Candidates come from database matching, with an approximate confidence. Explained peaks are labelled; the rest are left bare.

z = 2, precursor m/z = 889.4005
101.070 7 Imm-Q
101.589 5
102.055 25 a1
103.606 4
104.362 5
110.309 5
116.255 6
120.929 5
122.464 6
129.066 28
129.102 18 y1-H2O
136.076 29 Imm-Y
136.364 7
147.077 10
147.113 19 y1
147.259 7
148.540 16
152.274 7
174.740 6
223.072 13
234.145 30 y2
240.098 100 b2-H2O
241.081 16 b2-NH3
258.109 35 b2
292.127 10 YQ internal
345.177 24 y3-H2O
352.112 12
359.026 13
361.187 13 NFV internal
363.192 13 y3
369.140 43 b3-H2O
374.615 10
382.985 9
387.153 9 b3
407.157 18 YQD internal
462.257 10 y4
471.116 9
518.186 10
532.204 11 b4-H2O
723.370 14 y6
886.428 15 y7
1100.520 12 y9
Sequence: EQEYQDVYNFVESK
Estimated confidence: near certain, 99%
Competing matches: -
Modifications: none; Theoretical neutral mass: 1776.7843 Da; Mass error: +1.2 ppm; Intensity explained: 71%; Bonds covered: 9 of 13; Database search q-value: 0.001; Observed mass: 1776.786 Da

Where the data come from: The sample originates from Xenopus laevis. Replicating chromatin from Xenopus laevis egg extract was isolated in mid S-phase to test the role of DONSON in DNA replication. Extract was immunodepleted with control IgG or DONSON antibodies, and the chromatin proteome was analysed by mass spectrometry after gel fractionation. Recorded for this sample: material: egg extract replicating chromatin; fraction: band 06. Enzymatic digestion was performed using trypsin. MS used: Orbitrap Fusion Lumos.